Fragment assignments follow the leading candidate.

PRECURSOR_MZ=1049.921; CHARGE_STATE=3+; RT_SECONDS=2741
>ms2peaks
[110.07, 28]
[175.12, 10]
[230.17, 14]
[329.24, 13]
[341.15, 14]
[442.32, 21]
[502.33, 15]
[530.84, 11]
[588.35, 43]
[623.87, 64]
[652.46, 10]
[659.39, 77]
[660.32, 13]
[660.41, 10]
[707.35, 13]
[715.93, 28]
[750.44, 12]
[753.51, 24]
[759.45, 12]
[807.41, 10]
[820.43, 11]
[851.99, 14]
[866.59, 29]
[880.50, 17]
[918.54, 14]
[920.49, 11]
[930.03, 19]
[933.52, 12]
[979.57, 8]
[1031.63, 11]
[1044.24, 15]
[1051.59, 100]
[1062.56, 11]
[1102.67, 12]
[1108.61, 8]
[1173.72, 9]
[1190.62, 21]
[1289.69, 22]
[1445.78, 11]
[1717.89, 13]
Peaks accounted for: Imm-H = 110.07; y(1) = 175.12; cleaved tag = 230.17; b(1) = 329.24; b(2) = 442.32; b(7)++ = 502.33; b(8)++ = 530.84; b(9)++ = 588.35; b(10)++ = 623.87; b(4) = 652.46; b(11)++ = 659.39; y(6) = 707.35; b(12)++ = 715.93; b(13)-H2O++ = 750.44; b(5) = 753.51; b(13)++ = 759.45; y(7) = 820.43; b(15)++ = 851.99; b(6) = 866.59; b(16)++ = 880.50; b(17)++ = 930.03; y(8) = 933.52; b(18)++ = 979.57; precursor-NH3+++ = 1044.24; y(9) = 1062.56; y(10) = 1190.62; y(11) = 1289.69; y(13) = 1445.78; y(16) = 1717.89
Putative peptide: [TMT6plex]-VLPITIHGDAAISGQGVVQELLNMSTVR (99%)
Calculated monoisotopic mass: 3146.7325 Da | Explained intensity: 74% | Cleavages seen: 21 of 27 | Observed mass: 3146.741 Da

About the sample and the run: Digestion was done with trypsin. The technique used to fragment the peptides was HCD.